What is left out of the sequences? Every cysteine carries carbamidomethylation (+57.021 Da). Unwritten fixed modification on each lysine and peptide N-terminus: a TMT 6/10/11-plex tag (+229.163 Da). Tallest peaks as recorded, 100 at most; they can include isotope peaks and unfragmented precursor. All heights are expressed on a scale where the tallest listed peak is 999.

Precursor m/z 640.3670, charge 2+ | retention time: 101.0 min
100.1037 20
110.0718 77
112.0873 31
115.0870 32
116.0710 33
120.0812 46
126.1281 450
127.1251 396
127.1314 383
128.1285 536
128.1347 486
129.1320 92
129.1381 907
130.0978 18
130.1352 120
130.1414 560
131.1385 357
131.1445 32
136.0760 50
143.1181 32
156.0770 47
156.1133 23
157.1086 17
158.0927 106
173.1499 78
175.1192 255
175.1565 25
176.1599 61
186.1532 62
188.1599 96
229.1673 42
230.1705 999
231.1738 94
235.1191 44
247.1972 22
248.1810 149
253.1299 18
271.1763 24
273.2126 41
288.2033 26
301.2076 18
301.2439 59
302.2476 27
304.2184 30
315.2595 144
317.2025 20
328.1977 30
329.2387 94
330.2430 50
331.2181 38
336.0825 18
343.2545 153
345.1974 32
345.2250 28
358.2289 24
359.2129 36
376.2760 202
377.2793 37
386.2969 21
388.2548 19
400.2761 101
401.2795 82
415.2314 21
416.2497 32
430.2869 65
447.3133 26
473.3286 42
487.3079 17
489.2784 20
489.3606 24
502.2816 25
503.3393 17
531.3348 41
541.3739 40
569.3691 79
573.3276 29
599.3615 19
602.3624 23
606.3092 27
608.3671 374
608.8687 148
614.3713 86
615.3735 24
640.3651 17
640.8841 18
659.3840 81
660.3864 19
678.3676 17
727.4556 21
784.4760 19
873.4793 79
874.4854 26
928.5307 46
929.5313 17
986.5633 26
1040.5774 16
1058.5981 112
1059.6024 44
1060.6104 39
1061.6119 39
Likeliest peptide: LSTM[+15.9949]LGSGLR [99%]
Molecular formula: C51[13C]4H99N14[15N]O17S | Precursor mass error: +2.0 ppm | Backbone bonds with an ion: 8 of 9 | Source protein: Pseudouridine synthase RsuA/RluA-like domain-containing protein (EMIHUDRAFT_454260, R1DY36) | Protein positions: 416-425 | Species: Emiliania huxleyi | Measured neutral mass: 1278.719 Da | Order not shown by the fragments: G6-S7
Ions assigned: tag ion = 230.1705, tag reporter = 129.1381, tag reporter = 130.1414, tag reporter = 128.1285, tag reporter = 128.1347, tag reporter = 126.1281, tag reporter = 127.1251, tag reporter = 127.1314, precursor-CH4SO 2+ = 608.3671, tag reporter = 131.1385, y1 = 175.1192, b1 = 343.2545, precursor-CH4SO 2+ 13C = 608.8687, a1 = 315.2595, tag reporter = 130.1352, y1-NH3 = 158.0927, tag ion 13C = 231.1738, tag reporter = 129.1320, b4-CH4SO = 614.3713, y9-CH4SO = 873.4793, b2 = 430.2869, b8-CH4SO = 928.5307, b3 = 531.3348, tag reporter = 131.1445, R-NH3 immonium = 112.0873, y3-NH3 = 328.1977, y3 = 345.2250, y2 = 288.2033, y9-CH4SO 13C = 874.4854, b4-CH4SO 13C = 615.3735, y2-NH3 = 271.1763, y6 = 602.3624, y4-NH3 = 415.2314, b5-CH4SO = 727.4556, y5 = 489.2784, b6-CH4SO = 784.4760, b8-CH4SO 13C = 929.5313, b4 = 678.3676, a3 = 503.3393, y1-H2O = 157.1086, precursor 2+ = 640.3651

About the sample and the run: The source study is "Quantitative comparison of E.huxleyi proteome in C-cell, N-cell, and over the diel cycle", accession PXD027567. The sample comes from Emiliania huxleyi. The peptides come from proteins digested with trypsin. Spectra from Q Exactive HF, fragmentation method HCD.